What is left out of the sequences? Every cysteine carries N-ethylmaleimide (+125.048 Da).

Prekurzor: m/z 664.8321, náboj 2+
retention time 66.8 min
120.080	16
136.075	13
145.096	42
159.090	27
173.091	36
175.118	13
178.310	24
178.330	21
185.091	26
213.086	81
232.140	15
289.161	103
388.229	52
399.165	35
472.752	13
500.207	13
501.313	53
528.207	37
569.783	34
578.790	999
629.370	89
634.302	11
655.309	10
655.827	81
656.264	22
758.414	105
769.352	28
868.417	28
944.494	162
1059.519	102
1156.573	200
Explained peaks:
ion	m/z
a2	145.10
immonium W	159.09
b2	173.09
y1	175.12
int PD-CO	185.09
int PD	213.09
y2	232.14
y3	289.16
y4	388.23
int PDW	399.17
y8++	472.75
y5	501.31
int PDWE	528.21
y10-H2O++	569.78
y10++	578.79
y6	629.37
prec-H2O++	655.83
int PDWEQ	656.26
y7	758.41
int PDWEQL	769.35
y8	944.49
y9	1059.52
y10	1156.57
Peptide: ATPDWEQLVGGR, probability 99%
Molecular formula: C58H89N17O19 | Mass error: -1.8 ppm | Explained intensity: 95% | Measured neutral mass: 1327.650 Da | Termini: one end was not made by the enzyme | Order not shown by the fragments: A1-T2

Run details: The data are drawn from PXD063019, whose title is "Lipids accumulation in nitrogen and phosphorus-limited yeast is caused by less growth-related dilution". Organisms in this study: Yarrowia lipolytica and Rhodotorula toruloides. Conditions of this sample: strain: IFO0880; material: cells; method: label-free data-dependent acquisition, Orbitrap Fusion Lumos. For digestion, trypsin was used. Fragmentation = HCD.